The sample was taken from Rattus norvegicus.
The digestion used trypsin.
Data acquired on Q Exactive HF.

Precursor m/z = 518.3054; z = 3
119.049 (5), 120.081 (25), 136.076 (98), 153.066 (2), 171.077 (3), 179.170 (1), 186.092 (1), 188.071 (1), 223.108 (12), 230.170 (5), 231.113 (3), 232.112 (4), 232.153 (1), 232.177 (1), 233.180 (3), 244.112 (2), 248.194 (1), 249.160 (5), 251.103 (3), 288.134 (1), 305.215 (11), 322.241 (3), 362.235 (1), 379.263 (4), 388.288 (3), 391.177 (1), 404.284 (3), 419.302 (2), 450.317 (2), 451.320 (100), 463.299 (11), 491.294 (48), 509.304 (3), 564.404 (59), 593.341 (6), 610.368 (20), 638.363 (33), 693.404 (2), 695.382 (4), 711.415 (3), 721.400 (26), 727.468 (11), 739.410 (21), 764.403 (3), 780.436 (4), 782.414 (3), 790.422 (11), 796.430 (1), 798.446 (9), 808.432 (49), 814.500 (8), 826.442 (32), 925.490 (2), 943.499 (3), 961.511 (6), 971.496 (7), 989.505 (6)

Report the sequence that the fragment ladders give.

Neutral mass 1551.894 Da (precursor m/z 518.3054, 3+).

Start at 19.018 (water plus a proton) and follow the y series from the C-terminus:
y1 451.320: +432.302 = K(+304.21)
y2 564.404: +113.084 = L/I
y3 727.468: +163.064 = Y
y4 814.500: +87.032 = S
From the end of the y ladder to the whole peptide (MH+): 738.40 = a gap of unknown composition

Start at 1.007 (a proton) and follow the b series from the N-terminus:
b1 491.294: +490.287 = W with the terminal +304.21
b2 638.363: +147.069 = F
b3 739.410: +101.047 = T
b4 826.442: +87.032 = S
b5 989.505: +163.063 = Y
MH+ less water exceeds the last b ion by 545.39, corresponding to a gap (could be K(+304.21) + L/I, in either order)

Answer: the peptide is [TMTpro]-WFTSYLK[TMTpro], with calculated mass 1551.895 Da. Note that the steps do not separate L from I.

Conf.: 99%
Ion assignments: 451.320 (y1) | 564.404 (y2) | 727.468 (y3) | 814.500 (y4) | 491.294 (b1) | 638.363 (b2) | 739.410 (b3) | 826.442 (b4) | 989.505 (b5) | 721.400 (b3-H2O) | 808.432 (b4-H2O) | 971.496 (b5-H2O) | 463.299 (a1) | 610.368 (a2) | 711.415 (a3) | 798.446 (a4) | 961.511 (a5) | 223.108 (SY-CO internal) | 251.103 (SY internal) | 120.081 (imm(F)) | 136.076 (imm(Y)) | 305.215 (cleaved tag)